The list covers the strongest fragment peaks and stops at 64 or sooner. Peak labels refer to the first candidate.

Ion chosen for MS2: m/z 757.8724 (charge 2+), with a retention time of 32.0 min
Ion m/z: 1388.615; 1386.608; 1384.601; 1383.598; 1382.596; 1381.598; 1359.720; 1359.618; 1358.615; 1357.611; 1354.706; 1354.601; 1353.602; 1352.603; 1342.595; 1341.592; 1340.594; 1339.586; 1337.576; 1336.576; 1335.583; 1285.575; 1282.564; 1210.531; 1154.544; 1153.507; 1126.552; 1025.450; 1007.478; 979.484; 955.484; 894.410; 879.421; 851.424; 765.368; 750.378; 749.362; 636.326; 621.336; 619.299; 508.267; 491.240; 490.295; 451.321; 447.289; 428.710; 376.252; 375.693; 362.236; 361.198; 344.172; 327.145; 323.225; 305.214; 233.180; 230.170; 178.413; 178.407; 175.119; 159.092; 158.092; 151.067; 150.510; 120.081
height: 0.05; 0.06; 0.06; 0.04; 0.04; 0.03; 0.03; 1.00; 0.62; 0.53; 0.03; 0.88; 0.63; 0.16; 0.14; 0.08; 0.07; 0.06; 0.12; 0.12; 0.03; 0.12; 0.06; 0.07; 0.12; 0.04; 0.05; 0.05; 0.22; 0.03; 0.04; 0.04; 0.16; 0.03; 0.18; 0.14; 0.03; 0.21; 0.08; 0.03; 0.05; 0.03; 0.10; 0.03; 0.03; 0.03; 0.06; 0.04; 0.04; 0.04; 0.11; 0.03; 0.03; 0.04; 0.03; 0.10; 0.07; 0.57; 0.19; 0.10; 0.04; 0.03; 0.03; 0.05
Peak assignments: 175.119 (y1) | 361.198 (y2) | 508.267 (y3) | 636.326 (y4) | 765.368 (y5) | 894.410 (y6) | 1025.450 (y7) | 1153.507 (y8) | 362.236 (b1) | 490.295 (b2) | 621.336 (b3) | 750.378 (b4) | 879.421 (b5) | 1007.478 (b6) | 1154.544 (b7) | 158.092 (y1-NH3) | 344.172 (y2-NH3) | 491.240 (y3-NH3) | 619.299 (y4-NH3) | 851.424 (a5) | 979.484 (a6) | 1126.552 (a7) | 749.362 (prec-NH3^2) | 120.081 (immonium F) | 159.092 (immonium W) | 305.214 (cleaved tag)
Proposed sequence: [+304.2071]-GQMEEQFWR
Match probability: 0.99
Lower-ranked matches: none found
Precursor error: -0.4 ppm | Measured neutral mass: 1513.730 Da

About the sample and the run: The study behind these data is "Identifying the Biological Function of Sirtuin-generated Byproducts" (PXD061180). The sample derives from Homo sapiens. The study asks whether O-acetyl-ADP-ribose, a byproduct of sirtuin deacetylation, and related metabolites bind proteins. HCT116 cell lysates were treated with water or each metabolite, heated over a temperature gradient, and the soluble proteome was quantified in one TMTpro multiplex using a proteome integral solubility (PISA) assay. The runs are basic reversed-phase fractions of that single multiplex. Conditions of this sample: strain: HCT116; material: cell lysate; extract: soluble fraction after 48-58 °C heat gradient; multiplexed treatments: water control, O-acetyl-ADP-ribose, ADP-ribose, nicotinamide, NAD, AMP (1 mM each). Digestion was done with trypsin. Data were collected with HCD fragmentation on Orbitrap Fusion Lumos.